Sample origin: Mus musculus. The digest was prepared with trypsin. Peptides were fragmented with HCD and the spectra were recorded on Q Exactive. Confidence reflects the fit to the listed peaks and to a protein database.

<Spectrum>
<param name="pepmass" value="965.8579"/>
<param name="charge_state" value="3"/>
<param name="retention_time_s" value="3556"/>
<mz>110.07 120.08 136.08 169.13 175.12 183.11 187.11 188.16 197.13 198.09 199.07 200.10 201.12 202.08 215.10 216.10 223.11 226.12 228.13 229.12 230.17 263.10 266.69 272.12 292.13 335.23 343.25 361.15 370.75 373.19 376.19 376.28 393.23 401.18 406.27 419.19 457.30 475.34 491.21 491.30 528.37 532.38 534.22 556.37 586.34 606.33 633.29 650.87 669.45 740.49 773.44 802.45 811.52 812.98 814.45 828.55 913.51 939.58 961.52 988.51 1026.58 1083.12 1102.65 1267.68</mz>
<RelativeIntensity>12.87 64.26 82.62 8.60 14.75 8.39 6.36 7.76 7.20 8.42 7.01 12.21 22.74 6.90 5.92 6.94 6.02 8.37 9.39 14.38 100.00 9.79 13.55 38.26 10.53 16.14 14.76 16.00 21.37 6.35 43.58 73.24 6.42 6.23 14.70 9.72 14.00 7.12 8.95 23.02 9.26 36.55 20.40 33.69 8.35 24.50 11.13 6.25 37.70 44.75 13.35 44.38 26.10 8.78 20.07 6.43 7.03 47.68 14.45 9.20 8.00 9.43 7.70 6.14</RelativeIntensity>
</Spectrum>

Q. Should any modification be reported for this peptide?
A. Yes. To report: a TMT 6/10/11-plex tag on the N-terminus and a TMT 6/10/11-plex tag on K22.

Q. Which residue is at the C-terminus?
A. Lysine [K].

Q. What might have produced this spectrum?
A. [TMT6plex]-INVLAAQYQSLLNSYGEPVDDK[TMT6plex]
Probability correct: 0.99
Also possible: -

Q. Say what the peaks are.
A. 136.08: immonium Y | 230.17: tag ion | 343.25: b1+ | 376.28: y1+ | 457.30: b2+ | 491.30: y2+ | 528.37: a3+ | 556.37: b3+ | 606.33: y3+ | 669.45: b4+ | 740.49: b5+ | 802.45: y5+ | 811.52: b6+ | 939.58: b7+ | 988.51: y7+ | 1102.65: b8+

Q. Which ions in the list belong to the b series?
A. b1, b2, b3, b4, b5, b6, b7 and b8.

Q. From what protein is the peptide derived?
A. Dynamin-1-like protein (Dnm1l, Q8K1M6), residues 308 to 329.

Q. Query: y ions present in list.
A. y1, y2, y3, y5 and y7.

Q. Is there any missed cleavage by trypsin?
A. Missed cleavages: none.